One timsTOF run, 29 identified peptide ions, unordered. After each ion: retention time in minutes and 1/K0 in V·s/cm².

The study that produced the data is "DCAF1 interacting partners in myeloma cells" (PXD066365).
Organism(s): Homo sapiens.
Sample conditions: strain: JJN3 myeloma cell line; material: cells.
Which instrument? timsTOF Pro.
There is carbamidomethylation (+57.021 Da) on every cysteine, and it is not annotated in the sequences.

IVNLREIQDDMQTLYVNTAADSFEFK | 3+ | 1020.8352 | 110.8 min | 1.196
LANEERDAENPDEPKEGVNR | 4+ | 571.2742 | 36.9 min | 0.849
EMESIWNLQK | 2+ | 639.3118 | 77.9 min | 0.914
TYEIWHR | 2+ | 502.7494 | 47.3 min | 0.819
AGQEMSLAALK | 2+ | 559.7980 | 60.8 min | 0.859
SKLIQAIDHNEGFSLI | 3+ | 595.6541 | 91.1 min | 0.810
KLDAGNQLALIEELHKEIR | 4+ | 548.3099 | 85.7 min | 0.829
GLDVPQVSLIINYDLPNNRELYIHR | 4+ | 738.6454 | 101.2 min | 0.927
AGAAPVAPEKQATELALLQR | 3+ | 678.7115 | 73.5 min | 0.945
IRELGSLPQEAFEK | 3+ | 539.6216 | 67.8 min | 0.783
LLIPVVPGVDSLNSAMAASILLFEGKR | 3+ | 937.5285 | 117.5 min | 1.141
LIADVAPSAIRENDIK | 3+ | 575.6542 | 67.2 min | 0.898
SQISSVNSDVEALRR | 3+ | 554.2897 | 57.6 min | 0.822
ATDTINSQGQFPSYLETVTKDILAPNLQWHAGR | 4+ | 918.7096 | 109.3 min | 1.082
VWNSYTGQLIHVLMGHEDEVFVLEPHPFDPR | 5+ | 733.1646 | 109.7 min | 0.968
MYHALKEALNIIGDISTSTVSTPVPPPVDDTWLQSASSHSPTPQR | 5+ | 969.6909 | 108.6 min | 1.084
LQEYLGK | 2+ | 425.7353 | 40.0 min | 0.794
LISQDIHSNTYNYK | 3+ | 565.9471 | 49.2 min | 0.805
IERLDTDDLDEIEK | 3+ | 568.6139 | 69.4 min | 0.811
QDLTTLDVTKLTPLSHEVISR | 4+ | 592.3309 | 91.7 min | 0.870
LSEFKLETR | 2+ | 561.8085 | 48.8 min | 0.891
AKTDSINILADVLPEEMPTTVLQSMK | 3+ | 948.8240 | 110.0 min | 1.037
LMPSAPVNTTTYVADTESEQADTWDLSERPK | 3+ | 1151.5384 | 90.9 min | 1.115
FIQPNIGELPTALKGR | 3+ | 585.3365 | 85.4 min | 0.895
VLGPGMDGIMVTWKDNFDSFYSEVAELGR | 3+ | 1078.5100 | 117.4 min | 1.089
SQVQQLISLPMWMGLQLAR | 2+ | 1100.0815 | 115.0 min | 1.234
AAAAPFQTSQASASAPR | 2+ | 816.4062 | 48.5 min | 1.024
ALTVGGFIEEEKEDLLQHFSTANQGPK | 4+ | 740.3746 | 105.6 min | 0.942
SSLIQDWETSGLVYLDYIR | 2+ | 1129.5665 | 115.1 min | 1.236